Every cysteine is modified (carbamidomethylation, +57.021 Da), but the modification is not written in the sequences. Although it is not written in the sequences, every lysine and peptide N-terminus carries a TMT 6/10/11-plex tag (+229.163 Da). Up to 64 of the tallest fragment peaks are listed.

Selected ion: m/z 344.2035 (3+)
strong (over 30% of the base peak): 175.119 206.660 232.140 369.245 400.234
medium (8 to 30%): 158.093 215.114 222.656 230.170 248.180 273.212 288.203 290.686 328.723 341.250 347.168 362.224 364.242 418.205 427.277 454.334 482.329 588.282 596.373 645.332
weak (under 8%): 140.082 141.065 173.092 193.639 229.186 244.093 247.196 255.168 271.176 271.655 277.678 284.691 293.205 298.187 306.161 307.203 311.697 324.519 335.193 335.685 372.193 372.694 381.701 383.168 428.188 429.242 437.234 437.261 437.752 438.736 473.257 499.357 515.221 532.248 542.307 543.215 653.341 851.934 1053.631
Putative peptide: RLNADGR
Probability correct: 0.99
Close rivals: nothing close
Monoisotopic mass: 1029.5882 Da; Explained intensity: 49%; Backbone bonds with an ion: 6 of 6; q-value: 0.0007; From protein: DnaJ homolog subfamily B member 4 (DNAJB4, Q9UDY4); Measured neutral mass: 1029.589 Da; Residues whose order the peaks leave open: none
Fragment matches: y2 232.140 | y1 175.119 | b5^2+ 400.234 | intact tag 230.170 | y3 347.168 | b3-17 596.373 | y1-17 158.093 | b2-17 482.329 | y2-17 215.114 | y4 418.205 | y6 645.332 | y5-17 515.221 | y5 532.248 | b3^2+ 307.203 | b2 499.357 | b1^2+ 193.639 | internal ADG 244.093

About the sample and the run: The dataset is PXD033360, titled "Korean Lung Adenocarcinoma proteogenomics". The biological material was derived from Homo sapiens. Proteogenomic study of lung adenocarcinoma in never-smokers lacking EGFR and ALK alterations, integrating genome, transcriptome and TMT-based proteome and phosphoproteome of tumors and adjacent normal tissue. Tumors were classified into proliferation, immune, angiogenesis and metabolism subgroups with distinct outcomes. Each run is one high-pH fraction of a TMT 10-plex set mixing several patients' samples. Sample conditions: material: lung tissue; clinical group: never-smoker lung adenocarcinoma without EGFR or ALK alteration; extract: tryptic peptides, high-pH reversed-phase fraction, global proteome; fraction: 9. The enzyme used for digestion was trypsin. Precursors were fragmented using HCD; instrument: Q Exactive.